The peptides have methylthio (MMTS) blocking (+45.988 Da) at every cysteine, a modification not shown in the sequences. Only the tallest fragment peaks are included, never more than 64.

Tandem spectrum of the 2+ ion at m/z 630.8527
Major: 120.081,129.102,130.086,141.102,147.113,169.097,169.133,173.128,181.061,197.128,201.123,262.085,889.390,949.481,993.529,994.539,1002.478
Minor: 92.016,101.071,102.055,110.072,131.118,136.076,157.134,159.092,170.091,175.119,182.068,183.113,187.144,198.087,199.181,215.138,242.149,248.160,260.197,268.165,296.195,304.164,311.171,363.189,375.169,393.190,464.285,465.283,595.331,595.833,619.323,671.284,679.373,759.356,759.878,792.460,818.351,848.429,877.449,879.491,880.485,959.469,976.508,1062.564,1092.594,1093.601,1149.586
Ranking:
  APVNSLNTGFLK (99%)
Modifications: none
Molecular formula: C57H93N15O17
Monoisotopic mass: 1259.6874 Da
Error: +2.7 ppm
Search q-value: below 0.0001
Taxon: Diaphorina citri
Measured neutral mass: 1259.691 Da
Assigned peaks: y1 147.113 | y2 260.197 | y4 464.285 | y6 679.373 | y7 792.460 | y8 879.491 | y9 993.529 | y10 1092.594 | y11^2 595.331 | b2 169.097 | b3 268.165 | y1-H2O 129.102 | y1-NH3 130.086 | y9-NH3 976.508 | a2 141.102 | int. PVN 311.171 | Imm-F 120.081 | y11^2 13C 595.833

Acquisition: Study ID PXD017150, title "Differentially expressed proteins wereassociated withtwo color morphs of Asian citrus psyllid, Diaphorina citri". The sample originates from Diaphorina citri. Cleavage enzyme: trypsin. Note that the instrument was Q Exactive.